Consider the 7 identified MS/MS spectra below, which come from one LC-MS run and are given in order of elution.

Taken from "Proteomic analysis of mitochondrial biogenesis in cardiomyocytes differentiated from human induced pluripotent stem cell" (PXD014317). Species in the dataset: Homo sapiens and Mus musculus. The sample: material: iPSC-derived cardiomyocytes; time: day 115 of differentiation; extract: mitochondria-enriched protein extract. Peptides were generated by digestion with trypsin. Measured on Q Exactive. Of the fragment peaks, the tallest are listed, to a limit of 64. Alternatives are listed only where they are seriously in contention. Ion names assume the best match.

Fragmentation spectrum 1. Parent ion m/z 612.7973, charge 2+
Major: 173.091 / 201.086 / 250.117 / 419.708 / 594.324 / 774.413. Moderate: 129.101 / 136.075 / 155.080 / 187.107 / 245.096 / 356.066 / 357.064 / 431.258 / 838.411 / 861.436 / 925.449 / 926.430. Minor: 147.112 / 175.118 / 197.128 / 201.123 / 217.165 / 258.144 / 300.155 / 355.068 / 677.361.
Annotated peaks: y1 at 147.112 | y4 at 431.258 | y5 at 594.324 | y7 at 838.411 | y7^2 at 419.708 | y8 at 925.449 | b2 at 201.086 | b3 at 300.155 | y1-H2O at 129.101 | y2-NH3 at 258.144 | y6-CH4SO at 677.361 | y7-CH4SO at 774.413 | a2 at 173.091 | int VS at 187.107 | int PM(ox) at 245.096 | Y immonium at 136.075
Rank 1: AEVSPM(ox)YGVQK [0.99]
Formula: C53H85N13O18S

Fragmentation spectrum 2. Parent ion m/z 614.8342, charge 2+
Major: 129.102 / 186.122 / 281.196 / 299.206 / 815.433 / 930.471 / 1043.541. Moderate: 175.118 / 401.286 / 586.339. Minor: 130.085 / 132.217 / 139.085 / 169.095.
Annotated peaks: y1 at 175.118 | y3 at 401.286 | y7 at 815.433 | y9 at 1043.541 | b2 at 186.122 | b3 at 299.206 | b2-NH3 at 169.095 | b3-H2O at 281.196
Rank 1: GKLDGNQDLIR [0.99]
Formula: C51H89N17O18

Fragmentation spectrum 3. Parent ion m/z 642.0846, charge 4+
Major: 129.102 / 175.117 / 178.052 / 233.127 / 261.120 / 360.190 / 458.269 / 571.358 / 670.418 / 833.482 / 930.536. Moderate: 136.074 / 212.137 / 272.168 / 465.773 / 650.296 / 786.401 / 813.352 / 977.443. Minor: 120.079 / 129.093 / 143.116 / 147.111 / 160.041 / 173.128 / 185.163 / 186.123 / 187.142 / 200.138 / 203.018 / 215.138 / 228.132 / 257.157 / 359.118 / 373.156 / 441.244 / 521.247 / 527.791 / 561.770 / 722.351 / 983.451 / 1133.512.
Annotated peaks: y1 at 175.117 | y4 at 458.269 | y5 at 571.358 | y6 at 670.418 | y7 at 833.482 | y8 at 930.536 | y8^2 at 465.773 | y2-NH3 at 257.157 | y4-NH3 at 441.244 | b2-CH4SO at 212.137 | b3-NH3 at 373.156 | int GK at 186.123 | int NL-CO at 200.138 | int NL at 228.132 | int PY-CO at 233.127 | int PY at 261.120 | int PYV at 360.190 | Y immonium at 136.074
Rank 1: KM(ox)NLGVGAYRDDNGKPYVLPSVR [0.90]
Formula: C112H181N33O34S

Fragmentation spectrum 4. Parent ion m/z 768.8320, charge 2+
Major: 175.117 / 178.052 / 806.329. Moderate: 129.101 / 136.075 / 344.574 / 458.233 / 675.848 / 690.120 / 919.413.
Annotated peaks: y1 at 175.117 | y4 at 458.233 | y7 at 806.329 | b9 at 919.413
Rank 1: GM(ox)DQGLLGMC(cam)PGER [0.90]
Formula: C60H101N19O22S3

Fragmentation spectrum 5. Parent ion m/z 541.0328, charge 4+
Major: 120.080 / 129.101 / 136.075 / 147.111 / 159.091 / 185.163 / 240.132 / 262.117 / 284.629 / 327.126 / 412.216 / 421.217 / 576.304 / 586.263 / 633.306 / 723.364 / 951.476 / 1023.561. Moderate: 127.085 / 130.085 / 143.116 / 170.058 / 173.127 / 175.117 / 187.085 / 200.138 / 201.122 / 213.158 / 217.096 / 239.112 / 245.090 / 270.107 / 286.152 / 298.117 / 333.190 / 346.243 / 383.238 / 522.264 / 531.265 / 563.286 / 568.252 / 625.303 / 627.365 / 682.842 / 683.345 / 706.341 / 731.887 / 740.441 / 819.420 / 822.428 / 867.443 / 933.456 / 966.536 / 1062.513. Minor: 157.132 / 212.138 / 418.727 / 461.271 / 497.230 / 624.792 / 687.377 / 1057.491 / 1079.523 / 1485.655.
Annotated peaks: y1 at 147.111 | y3 at 383.238 | y5 at 627.365 | y6 at 740.441 | y8 at 966.536 | y9 at 1023.561 | y14^2 at 731.887 | b2 at 239.112 | b5 at 586.263 | y1-H2O at 129.101 | y1-NH3 at 130.085 | b4-H2O at 421.217 | b5-CH4SO at 522.264 | b5-H2O at 568.252 | b5-H2O^2 at 284.629 | int PGD at 270.107 | int PGDG at 327.126 | int PGDGIG at 497.230
Rank 1: HTVTM(ox)IPGDGIGPELMLHVK [0.90]
Formula: C95H157N25O28S2
Probably mixed in: GSIVWQEVFDDKAK [z=3] - y3 at 346.243 | y4 at 461.271 | y6 at 723.364 | y7 at 822.428 | y8 at 951.476

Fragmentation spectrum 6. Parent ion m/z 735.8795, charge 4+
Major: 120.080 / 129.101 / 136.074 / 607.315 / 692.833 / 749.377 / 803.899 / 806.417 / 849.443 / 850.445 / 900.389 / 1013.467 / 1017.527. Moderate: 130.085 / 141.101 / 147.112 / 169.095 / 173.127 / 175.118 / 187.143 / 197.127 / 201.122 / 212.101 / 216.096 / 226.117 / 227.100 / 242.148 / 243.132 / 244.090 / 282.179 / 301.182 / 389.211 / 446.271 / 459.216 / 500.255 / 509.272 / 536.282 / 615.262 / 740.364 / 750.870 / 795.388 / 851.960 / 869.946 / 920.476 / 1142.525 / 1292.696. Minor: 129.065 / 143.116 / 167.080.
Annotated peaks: y1 at 147.112 | y4 at 389.211 | y5 at 536.282 | y6 at 607.315 | y8 at 849.443 | y9 at 920.476 | y10 at 1017.527 | y10^2 at 509.272 | b4 at 459.216 | b13^2 at 692.833 | b14^2 at 749.377 | b16^2 at 869.946 | y1-H2O at 129.101 | y1-NH3 at 130.085 | y2-NH3 at 201.122 | b2-H2O at 226.117 | b2-NH3 at 227.100 | b14-H2O^2 at 740.364 | int PA-CO at 141.101 | int PA at 169.095 | int NP at 212.101 | int QS at 216.096 | int QI at 242.148 | int LE at 243.132 | int DQ at 244.090 | int PAL at 282.179 | F immonium at 120.080
Rank 1: KDQSPGKGTLEDQIIQANPALEAFGNAK [0.90]
Formula: C127H206N36O44

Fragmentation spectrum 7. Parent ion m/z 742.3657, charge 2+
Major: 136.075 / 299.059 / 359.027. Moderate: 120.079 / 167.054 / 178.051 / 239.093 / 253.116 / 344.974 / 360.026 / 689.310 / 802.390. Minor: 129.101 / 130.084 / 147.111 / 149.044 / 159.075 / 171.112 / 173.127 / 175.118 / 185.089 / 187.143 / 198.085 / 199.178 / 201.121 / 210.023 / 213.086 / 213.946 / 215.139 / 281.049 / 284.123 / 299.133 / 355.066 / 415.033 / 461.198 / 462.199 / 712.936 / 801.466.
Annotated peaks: y2 at 253.116 | b2 at 213.086 | b3 at 284.123 | b6 at 689.310 | b7 at 802.390 | a2 at 185.089 | int PAYE at 461.198 | Y immonium at 136.075
Rank 1: DPAYELLITGGTYA [0.90]
Formula: C68H102N14O23